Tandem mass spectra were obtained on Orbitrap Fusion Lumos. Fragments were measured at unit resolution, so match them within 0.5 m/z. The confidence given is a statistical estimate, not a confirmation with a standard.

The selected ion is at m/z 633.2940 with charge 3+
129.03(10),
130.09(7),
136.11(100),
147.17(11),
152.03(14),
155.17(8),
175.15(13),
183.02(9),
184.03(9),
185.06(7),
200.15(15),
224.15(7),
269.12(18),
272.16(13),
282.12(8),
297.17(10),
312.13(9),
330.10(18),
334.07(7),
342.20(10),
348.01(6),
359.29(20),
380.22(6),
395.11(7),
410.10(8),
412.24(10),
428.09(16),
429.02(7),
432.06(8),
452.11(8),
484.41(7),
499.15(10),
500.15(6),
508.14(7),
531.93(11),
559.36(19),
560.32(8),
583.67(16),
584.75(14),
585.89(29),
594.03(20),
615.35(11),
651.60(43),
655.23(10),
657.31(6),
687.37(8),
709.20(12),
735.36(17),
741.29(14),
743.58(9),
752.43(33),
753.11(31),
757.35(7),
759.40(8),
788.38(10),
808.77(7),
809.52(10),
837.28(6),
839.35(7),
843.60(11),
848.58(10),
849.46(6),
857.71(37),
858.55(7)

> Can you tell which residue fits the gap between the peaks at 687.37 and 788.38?
The interval measures 101.01 and matches threonine (T), residue mass 101.05.

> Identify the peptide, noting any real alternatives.
NS(ph)LSDDRLETQSLPSR (confidence 95%)

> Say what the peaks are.
y1: 175.15
b2: 282.12
b3-H3PO4: 297.17
y3-NH3: 342.20
y3: 359.29
b3: 395.11
b5-H3PO4: 499.15
y5: 559.36
y5 13C: 560.32
y10++: 594.03
y11++: 651.60
y6: 687.37
y12++: 709.20
y13++: 752.43
y7: 788.38
y15-H3PO4++: 843.60

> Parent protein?
Tyrosine-protein phosphatase non-receptor type 4 (Ptpn4, Q9WU22), residues 376 to 391.

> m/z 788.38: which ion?
mz=788.38; ion=y7; description=the last 7 residues (TQSLPSR), charge 1+